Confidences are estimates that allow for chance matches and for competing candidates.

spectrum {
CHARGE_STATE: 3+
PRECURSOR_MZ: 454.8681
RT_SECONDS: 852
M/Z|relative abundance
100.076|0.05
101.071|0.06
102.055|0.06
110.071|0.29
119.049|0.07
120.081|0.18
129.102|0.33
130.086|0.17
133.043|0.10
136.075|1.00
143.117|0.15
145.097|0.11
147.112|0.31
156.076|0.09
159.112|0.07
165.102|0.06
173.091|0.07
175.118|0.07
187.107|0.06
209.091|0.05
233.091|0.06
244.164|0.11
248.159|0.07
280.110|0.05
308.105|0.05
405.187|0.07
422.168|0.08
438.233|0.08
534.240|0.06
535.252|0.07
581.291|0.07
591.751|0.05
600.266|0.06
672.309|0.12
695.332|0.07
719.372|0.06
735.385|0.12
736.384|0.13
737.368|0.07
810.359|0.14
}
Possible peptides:
* YNEFHHLC(+57.02)DK | 0.99
Mods: carbamidomethylation on C8
Chemical formula: C60H83N17O18S
Calculated mass: 1361.5823 Da
Precursor mass error: +0.1 ppm
Share of listed intensity explained: 60%
Bonds covered: 6 of 9
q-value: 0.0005
Source protein: Serine/threonine-protein kinase Sgk1-like isoform X1 (LOC116294059, A0A6P8HQR3)
Protein positions: 45-54
Precursor neutral mass: 1361.582 Da
Order not shown by the fragments: N2-F4, C8-D9
Peak annotations: 102.055 [imm(E)]; 110.071 [imm(H)]; 120.081 [imm(F)]; 129.102 [y1-H2O]; 130.086 [y1-NH3]; 133.043 [imm(C(cam))]; 136.075 [imm(Y)]; 147.112 [y1]; 405.187 [y6^2+]; 422.168 [y3]; 534.240 [y8-H2O^2+]; 535.252 [y4]; 591.751 [y9-NH3^2+]; 600.266 [y9^2+]; 672.309 [y5]

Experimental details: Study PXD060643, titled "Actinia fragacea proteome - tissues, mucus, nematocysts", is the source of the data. The sample under study is from Actinia fragacea. Proteolysis: trypsin. Spectra were acquired on Q Exactive HF.